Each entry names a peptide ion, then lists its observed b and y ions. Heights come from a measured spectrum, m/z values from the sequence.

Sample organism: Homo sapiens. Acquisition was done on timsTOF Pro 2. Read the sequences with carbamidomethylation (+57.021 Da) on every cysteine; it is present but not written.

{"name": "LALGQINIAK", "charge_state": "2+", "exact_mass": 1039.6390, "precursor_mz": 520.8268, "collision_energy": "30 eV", "masses": [298.213, 331.234, 445.277, 483.293, 558.361, 596.377, 686.420, 710.420, 743.441, 856.525, 927.562], "heights": [45, 48, 49, 57, 74, 22, 55, 26, 100, 63, 65], "label": ["b3", "y3", "y4", "b5", "y5", "b6", "y6", "b7", "y7", "y8", "y9"]}

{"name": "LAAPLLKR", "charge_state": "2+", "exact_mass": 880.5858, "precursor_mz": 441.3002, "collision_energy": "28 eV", "masses": [256.166, 303.214, 416.298, 529.382, 626.435, 697.472, 768.509], "heights": [10, 23, 41, 52, 100, 29, 22], "label": ["b3", "y2", "y3", "y4", "y5", "y6", "y7"]}

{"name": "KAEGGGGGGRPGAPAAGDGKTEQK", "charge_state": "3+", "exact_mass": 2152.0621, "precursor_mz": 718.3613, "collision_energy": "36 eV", "masses": [404.214, 505.262, 526.765, 551.280, 557.268, 610.810, 674.839, 690.378, 798.908, 824.911, 884.440, 912.951, 933.464, 939.956, 977.472, 1003.986, 1012.991, 1326.665, 1520.720], "heights": [26, 36, 30, 29, 38, 39, 43, 15, 58, 33, 100, 62, 46, 46, 100, 32, 51, 45, 12], "label": ["y3", "y4", "b13²⁺", "y11²⁺", "b7", "b15²⁺", "b17²⁺", "y6", "y17²⁺", "b20²⁺", "y20²⁺", "y21²⁺", "y9", "b22²⁺", "y22²⁺", "b23²⁺", "y23²⁺", "y14", "b19"]}